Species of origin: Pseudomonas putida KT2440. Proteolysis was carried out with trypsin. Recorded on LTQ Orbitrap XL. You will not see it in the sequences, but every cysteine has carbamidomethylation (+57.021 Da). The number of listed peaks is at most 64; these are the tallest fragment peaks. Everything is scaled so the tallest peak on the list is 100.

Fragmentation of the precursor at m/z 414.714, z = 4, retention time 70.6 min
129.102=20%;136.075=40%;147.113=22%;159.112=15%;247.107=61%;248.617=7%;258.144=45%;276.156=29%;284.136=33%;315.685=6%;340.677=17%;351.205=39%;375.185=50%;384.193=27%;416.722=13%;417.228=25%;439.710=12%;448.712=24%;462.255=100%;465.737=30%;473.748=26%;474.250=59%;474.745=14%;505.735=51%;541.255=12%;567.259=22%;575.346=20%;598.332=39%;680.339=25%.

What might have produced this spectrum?
RSHDALSENALSVEK, probability 99%

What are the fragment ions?
* 147.113 = y1+
* 276.156 = y2+
* 462.255 = y4+
* 575.346 = y5+
* 248.617 = b4++
* 567.259 = b5+
* 284.136 = b5++
* 340.677 = b6++
* 384.193 = b7++
* 448.712 = b8++
* 505.735 = b9++
* 541.255 = b10++
* 129.102 = y1-H2O+
* 258.144 = y2-H2O+
* 375.185 = b7-H2O++
* 439.710 = b8-H2O++

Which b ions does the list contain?
b4, b5, b6, b7, b8, b9 and b10.

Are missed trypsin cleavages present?
The number of missed sites is 1: after R1.

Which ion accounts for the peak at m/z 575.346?
Peak at m/z 575.346, assigned y5+: the last 5 residues (LSVEK), charge 1+.

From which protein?
Large ribosomal subunit protein bL32 (rpmF, Q88LL9), residues 17 to 31.